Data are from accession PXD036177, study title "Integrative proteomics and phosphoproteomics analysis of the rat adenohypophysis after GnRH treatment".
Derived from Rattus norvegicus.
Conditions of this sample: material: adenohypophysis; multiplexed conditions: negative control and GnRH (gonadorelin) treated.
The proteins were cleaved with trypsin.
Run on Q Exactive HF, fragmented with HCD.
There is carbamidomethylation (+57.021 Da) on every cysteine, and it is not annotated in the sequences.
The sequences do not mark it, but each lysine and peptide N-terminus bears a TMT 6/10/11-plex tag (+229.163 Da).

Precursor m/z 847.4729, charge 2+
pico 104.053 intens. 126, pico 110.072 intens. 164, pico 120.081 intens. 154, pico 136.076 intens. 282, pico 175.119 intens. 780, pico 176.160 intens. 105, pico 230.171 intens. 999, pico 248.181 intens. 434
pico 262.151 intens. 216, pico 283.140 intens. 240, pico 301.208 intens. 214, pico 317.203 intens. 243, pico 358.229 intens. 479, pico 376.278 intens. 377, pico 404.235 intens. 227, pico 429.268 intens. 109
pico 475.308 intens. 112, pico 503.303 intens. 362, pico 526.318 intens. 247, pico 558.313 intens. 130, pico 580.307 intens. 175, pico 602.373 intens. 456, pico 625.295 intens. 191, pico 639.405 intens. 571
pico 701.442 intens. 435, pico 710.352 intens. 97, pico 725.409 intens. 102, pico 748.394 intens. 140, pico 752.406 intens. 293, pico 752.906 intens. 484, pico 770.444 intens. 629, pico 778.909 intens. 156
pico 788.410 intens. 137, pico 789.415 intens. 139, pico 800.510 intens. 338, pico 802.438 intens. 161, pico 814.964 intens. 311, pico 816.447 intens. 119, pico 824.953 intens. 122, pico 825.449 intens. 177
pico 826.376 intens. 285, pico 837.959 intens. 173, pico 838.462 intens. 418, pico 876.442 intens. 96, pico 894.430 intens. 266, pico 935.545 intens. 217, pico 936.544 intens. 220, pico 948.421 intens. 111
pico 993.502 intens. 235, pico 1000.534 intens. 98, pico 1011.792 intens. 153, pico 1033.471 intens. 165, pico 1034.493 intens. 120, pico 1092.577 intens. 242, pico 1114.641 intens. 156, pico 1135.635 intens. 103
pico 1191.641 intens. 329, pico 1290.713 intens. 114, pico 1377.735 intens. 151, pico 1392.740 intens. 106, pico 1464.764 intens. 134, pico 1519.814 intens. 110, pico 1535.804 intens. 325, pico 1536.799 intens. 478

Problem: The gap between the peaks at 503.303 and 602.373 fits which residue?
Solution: The gap equals 99.070 and corresponds to valine (V), which has a residue mass of 99.068.

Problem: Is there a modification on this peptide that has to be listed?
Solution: No.

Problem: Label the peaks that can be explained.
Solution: 175.119: y1 +R, 580.307: y4 +YLE, 894.430: y7 +GQE, 993.502: y8 +V, 1092.577: y9 +V, 1191.641: y10 +V, 1290.713: y11 +V, 1377.735: y12 +S, 317.203: b1 +S, 404.235: b2 +S, 503.303: b3 +V, 602.373: b4 +V, 701.442: b5 +V, 800.510: b6 +V, 1114.641: b9 +GQE, 1519.814: b12 +YLE, 475.308: a3, 838.462: parent-H2O++, 136.076: imm Y, 230.171: tag ion

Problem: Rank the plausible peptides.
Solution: SSVVVVGQEYLER, 0.99

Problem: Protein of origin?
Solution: Acyl-CoA synthetase family member 3 (Acsf3, D3ZUX7), residues 226 to 238.

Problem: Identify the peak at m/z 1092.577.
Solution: m/z: 1092.577 | Ion: y9 | Description: the last 9 residues (VVGQEYLER), charge 1+